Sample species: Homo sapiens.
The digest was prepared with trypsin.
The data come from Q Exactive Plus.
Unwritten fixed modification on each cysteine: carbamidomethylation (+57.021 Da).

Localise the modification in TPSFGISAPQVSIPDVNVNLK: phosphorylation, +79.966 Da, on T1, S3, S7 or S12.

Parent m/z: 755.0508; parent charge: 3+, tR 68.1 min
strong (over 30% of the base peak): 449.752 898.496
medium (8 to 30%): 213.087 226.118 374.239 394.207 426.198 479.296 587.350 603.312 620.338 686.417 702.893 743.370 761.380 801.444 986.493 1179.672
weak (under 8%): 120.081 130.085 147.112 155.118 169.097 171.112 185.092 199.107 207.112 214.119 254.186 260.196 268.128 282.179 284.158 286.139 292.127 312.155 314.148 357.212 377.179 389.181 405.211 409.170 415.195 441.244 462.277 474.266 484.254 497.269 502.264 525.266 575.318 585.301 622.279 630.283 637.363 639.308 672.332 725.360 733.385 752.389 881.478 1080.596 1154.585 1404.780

Ion evidence (b8 at 761.380 and b10 at 986.493) fits S12, not S7. Looking at b6 at 603.312, b8 at 761.380 and b10 at 986.493, the match is with S12, not with S3. For b6 at 603.312, b8 at 761.380 and b10 at 986.493, S12 gives a match and placement on T1 gives none. The site is S12, that is, TPSFGISAPQVS(+79.97)IPDVNVNLK.

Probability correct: 99%
Peak labels: y8 898.496; y8^2 449.752; b8-H2O 743.370; b8 761.380; internal-PQ 226.118; y6 686.417; y7 801.444; y3 374.239; y5 587.350; y13-H3PO4^2 702.893; internal-PD 213.087; internal-PDVN 426.198; b10 986.493; y11-H3PO4 1179.672; b6 603.312; b12-H3PO4 1154.585; b2 199.107; internal-PDVNV 525.266; internal-PSFGI 502.264; internal-PS 185.092; y8-NH3 881.478; internal-PDV 312.155; b7-H2O 672.332; internal-PDVNVN 639.308; y10-H3PO4 1080.596; b6-H2O 585.301; a2 171.112; y1 147.112; a6 575.318; internal-PSFG 389.181; a8 733.385; internal-VN 214.119; y13-H3PO4 1404.780; imm. F 120.081; y2 260.196; y3-NH3 357.212; internal-AP 169.097; internal-NVNL 441.244; b3-H2O 268.128; internal-SFGI 405.211; b3 286.139; y1-NH3 130.085; b4-H2O 415.195; internal-SFG 292.127